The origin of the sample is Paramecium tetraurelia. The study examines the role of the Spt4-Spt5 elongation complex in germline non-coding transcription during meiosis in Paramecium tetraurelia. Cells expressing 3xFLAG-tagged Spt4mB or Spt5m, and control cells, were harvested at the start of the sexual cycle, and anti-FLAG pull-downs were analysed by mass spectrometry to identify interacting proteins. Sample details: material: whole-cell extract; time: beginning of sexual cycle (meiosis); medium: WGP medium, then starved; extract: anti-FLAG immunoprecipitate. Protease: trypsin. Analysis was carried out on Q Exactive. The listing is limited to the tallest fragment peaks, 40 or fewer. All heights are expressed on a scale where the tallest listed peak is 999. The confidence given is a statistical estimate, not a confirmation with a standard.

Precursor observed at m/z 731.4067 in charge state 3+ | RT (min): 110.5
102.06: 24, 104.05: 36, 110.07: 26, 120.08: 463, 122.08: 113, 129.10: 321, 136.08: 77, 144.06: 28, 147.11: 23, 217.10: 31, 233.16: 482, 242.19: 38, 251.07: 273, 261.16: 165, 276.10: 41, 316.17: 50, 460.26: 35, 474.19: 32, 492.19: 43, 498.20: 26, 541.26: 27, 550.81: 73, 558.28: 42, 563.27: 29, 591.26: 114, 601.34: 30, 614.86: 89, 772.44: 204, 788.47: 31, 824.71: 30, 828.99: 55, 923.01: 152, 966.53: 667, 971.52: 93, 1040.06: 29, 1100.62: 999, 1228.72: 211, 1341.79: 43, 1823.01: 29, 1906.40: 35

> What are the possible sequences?
LFSGMICVLKPSQSWVIRK
Reliability: very strong, 99%

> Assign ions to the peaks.
y9 at 1100.62 | y17 2+ at 966.53 | a2 at 233.16 | F immonium at 120.08 | y1-H2O at 129.10 | y10 at 1228.72 | y13 2+ at 772.44 | b2 at 261.16 | y16 2+ at 923.01 | y10 2+ at 614.86 | y9 2+ at 550.81 | y14 2+ at 828.99 | int. ICV at 316.17 | y11 at 1341.79 | int. SGM at 276.10 | int. LK at 242.19 | M immonium at 104.05 | y6 at 788.47 | int. IC at 217.10 | y18 2+ at 1040.06 | y1 at 147.11

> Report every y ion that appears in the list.
y1, y6, y9, y10, y11, y13, y14, y16, y17 and y18.

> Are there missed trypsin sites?
1 (after R18).

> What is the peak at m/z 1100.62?
That peak, m/z 1100.62, is y9: the last 9 residues (PSQSWVIRK), charge 1+.